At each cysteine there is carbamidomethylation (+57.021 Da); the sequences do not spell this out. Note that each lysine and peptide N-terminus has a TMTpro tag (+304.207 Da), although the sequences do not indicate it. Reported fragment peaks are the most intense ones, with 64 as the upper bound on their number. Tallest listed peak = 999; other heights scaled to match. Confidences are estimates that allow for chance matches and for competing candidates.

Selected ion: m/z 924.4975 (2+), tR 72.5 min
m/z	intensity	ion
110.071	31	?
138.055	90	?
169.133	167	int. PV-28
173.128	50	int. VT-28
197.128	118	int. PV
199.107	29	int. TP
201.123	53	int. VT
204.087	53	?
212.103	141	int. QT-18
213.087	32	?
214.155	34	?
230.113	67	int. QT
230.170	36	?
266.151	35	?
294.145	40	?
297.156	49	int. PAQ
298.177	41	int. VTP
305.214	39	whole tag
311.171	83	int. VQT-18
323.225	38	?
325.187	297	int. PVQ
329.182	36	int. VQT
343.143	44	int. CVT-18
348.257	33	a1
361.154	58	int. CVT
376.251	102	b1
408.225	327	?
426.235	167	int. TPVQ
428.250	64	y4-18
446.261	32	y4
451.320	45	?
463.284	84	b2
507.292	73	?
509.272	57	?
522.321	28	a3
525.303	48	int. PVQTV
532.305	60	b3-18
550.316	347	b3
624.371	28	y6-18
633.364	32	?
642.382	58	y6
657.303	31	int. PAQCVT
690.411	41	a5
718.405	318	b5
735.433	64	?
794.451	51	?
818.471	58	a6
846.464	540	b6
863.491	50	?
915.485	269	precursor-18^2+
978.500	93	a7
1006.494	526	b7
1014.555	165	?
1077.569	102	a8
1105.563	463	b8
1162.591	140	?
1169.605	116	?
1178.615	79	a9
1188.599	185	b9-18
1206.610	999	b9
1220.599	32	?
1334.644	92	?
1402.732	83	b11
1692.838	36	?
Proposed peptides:
  ASSPAQCVTPVQTVV (confidence 99%)
Elemental formula: C73[13C]7H135N19[15N]2O26S; Theoretical neutral mass: 1846.9783 Da; Share of listed intensity explained: 79%; Backbone bonds with an ion: 9 of 14; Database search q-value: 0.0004; Source protein: Phosphatidylinositol-3,5-bisphosphate 3-phosphatase MTMR2 (Mtmr2, A6JN73); Protein positions: 629-643; Species: Rattus norvegicus; Residues whose order the peaks leave open: P4-A5, P10-V11, Q12-V15

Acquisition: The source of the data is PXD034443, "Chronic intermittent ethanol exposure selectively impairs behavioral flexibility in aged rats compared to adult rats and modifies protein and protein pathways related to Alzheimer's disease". This one is from Rattus norvegicus. Sample conditions: material: hippocampus; time: young adult (8 weeks old at start); tmt mix: ethanol gavage and water gavage rats; fraction: 22. Protease used: trypsin. Tandem mass spectra were obtained on Q Exactive HF.